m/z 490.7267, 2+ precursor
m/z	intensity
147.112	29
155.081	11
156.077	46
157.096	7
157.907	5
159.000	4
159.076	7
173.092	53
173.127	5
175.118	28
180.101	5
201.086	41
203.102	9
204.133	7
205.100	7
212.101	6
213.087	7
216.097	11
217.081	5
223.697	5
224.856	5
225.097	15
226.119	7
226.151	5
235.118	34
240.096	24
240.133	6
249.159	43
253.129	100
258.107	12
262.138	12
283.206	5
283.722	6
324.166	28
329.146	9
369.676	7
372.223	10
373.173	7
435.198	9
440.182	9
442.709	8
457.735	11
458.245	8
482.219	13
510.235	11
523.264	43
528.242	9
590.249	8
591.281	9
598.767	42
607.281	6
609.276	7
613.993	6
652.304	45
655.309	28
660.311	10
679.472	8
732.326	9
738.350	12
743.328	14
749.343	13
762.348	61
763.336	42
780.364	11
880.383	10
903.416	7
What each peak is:
156.077: y1
253.129: y2
324.166: y3
523.264: y5
262.138: y5^2
652.304: y6
780.364: y7
201.086: b2
329.146: b3
235.118: y2-H2O
435.198: y4-NH3
762.348: y7-H2O
763.336: y7-NH3
440.182: b4-H2O
173.092: a2
240.096: int(EQ-H2O)
258.107: int(EQ)
Best hit: AEQEAQAPH
P(correct): 99%
Modifications: none
Molecular formula: C40H61N13O16
Matched intensity: 53%
Bonds covered: 6 of 8
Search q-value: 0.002
Protein match: Large ribosomal subunit protein mL38 (MRPL38, Q96DV4)
Location: 61-69
Species: Homo sapiens

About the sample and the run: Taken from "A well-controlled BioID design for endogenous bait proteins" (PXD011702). The sample was obtained from Homo sapiens. The proteins underwent trypsin digestion. The experiment used Q Exactive as its mass spectrometer. Fragments with a clear isotope pattern were recalculated as singly charged ions.